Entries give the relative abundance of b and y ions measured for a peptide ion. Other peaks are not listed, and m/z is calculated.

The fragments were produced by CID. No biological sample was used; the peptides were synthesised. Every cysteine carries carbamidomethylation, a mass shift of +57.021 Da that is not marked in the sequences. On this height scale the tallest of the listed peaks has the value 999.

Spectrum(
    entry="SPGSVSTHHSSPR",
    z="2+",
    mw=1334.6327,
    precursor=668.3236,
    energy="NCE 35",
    mz=[242.114, 272.172, 329.146, 359.204, 360.680, 411.204, 428.214, 446.236, 454.720, 515.246, 532.741, 547.771, 576.281, 581.268, 583.295, 616.294, 624.808, 720.354, 753.353, 821.401, 890.411, 908.433, 977.444, 1007.502, 1064.476, 1094.534, 1151.555, 1161.528, 1248.608],
    rel_int=[20, 120, 110, 110, 70, 70, 220, 549, 80, 20, 130, 330, 999, 10, 789, 80, 300, 310, 340, 200, 380, 899, 100, 220, 90, 190, 70, 20, 10],
    ion=["b3", "y2", "b4", "y3", "y6^2", "y7^2", "b5", "y4", "y8^2", "b6", "b11^2", "y10^2", "y11^2", "b12^2", "y5", "b7", "y12^2", "y6", "b8", "y7", "b9", "y8", "b10", "y9", "b11", "y10", "y11", "b12", "y12"]
)

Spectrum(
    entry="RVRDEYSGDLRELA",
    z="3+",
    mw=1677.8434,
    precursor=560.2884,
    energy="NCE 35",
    mz=[206.643, 256.177, 264.156, 328.677, 358.701, 387.211, 410.209, 453.725, 482.236, 488.283, 512.259, 527.305, 539.749, 596.291, 601.367, 716.394, 761.878, 773.415, 795.405, 860.447, 906.443, 1023.511, 1152.553],
    rel_int=[30, 30, 340, 100, 10, 20, 30, 40, 50, 20, 30, 70, 999, 40, 759, 50, 30, 50, 10, 60, 20, 50, 100],
    ion=["b3^2", "b2", "b4^2", "b5^2", "y6^2", "y7^2", "b6^2", "b7^2", "b8^2", "y4", "y9^2", "b4", "b9^2", "b10^2", "y5", "y6", "y13^2", "y7", "b13^2", "y8", "b7", "y9", "y10"]
)

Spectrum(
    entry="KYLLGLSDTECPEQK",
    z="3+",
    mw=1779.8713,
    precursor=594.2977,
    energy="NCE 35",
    mz=[203.128, 251.137, 275.171, 288.181, 292.166, 331.152, 344.723, 388.239, 395.674, 404.214, 405.250, 445.753, 446.197, 496.277, 501.267, 503.711, 518.334, 547.227, 560.798, 575.355, 603.769, 632.280, 640.813, 661.297, 688.439, 689.340, 745.364, 753.861, 775.471, 790.340, 817.890, 826.895, 890.498, 891.388, 991.546, 1006.415, 1093.447, 1120.589, 1280.619],
    rel_int=[22, 174, 65, 87, 22, 261, 87, 87, 65, 43, 87, 43, 152, 304, 847, 87, 348, 326, 608, 326, 65, 456, 304, 999, 434, 239, 109, 130, 195, 413, 652, 130, 130, 130, 65, 43, 22, 87, 43],
    ion=["b3^2", "y4^2", "y2", "b5^2", "b2", "y5^2", "b6^2", "b7^2", "y6^2", "y3", "b3", "b8^2", "y7^2", "b9^2", "y4", "y8^2", "b4", "y9^2", "b10^2", "b5", "y10^2", "y11^2", "b11^2", "y5", "b6", "b12^2", "y13^2", "b13^2", "b7", "y6", "b14^2", "y14^2", "b8", "y7", "b9", "y8", "y9", "b10", "b11"]
)

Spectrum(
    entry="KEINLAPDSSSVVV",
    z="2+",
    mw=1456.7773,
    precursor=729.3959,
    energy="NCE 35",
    mz=[217.155, 371.229, 484.756, 485.272, 571.788, 577.319, 598.356, 621.322, 669.393, 670.856, 766.446, 789.399, 860.436, 881.473, 968.505, 973.520, 1055.537, 1087.563, 1142.569, 1241.637],
    rel_int=[50, 50, 10, 20, 20, 20, 460, 190, 999, 999, 20, 759, 280, 30, 30, 20, 20, 30, 40, 340],
    ion=["y2", "b3", "b9^2", "b4", "b11^2", "y6", "b5", "b12^2", "b6", "b13^2", "b7", "y8", "y9", "b8", "b9", "y10", "b10", "y11", "b11", "b12"]
)

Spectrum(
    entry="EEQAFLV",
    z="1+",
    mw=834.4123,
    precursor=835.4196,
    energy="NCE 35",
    mz=[387.151, 458.188, 577.334, 605.257, 706.377, 718.341],
    rel_int=[40, 90, 80, 390, 10, 999],
    ion=["b3", "b4", "y5", "b5", "y6", "b6"]
)

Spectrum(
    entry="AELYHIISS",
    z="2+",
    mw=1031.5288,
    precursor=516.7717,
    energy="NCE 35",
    mz=[193.082, 201.087, 306.166, 314.171, 364.192, 416.732, 419.250, 420.734, 464.250, 477.234, 481.253, 556.309, 614.293, 719.372, 727.377, 832.456, 840.461, 927.493],
    rel_int=[290, 110, 20, 40, 20, 100, 20, 100, 739, 20, 20, 30, 40, 90, 90, 220, 999, 180],
    ion=["y2", "b2", "y3", "b3", "b6^2", "y7^2", "y4", "b7^2", "b8^2", "b4", "y8^2", "y5", "b5", "y6", "b6", "y7", "b7", "b8"]
)

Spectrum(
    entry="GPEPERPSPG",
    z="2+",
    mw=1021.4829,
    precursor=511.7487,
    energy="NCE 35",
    mz=[155.081, 173.092, 260.124, 284.124, 333.664, 357.177, 370.190, 381.177, 382.190, 425.706, 434.712, 474.233, 483.238, 642.321, 666.321, 739.373, 763.373, 850.405, 868.416],
    rel_int=[30, 330, 30, 380, 20, 150, 70, 20, 80, 160, 20, 170, 50, 70, 390, 999, 40, 340, 40],
    ion=["b2", "y2", "y3", "b3", "b6^2", "y4", "y7^2", "b4", "b7^2", "b8^2", "y8^2", "b9^2", "y9^2", "y6", "b6", "y7", "b7", "b8", "y8"]
)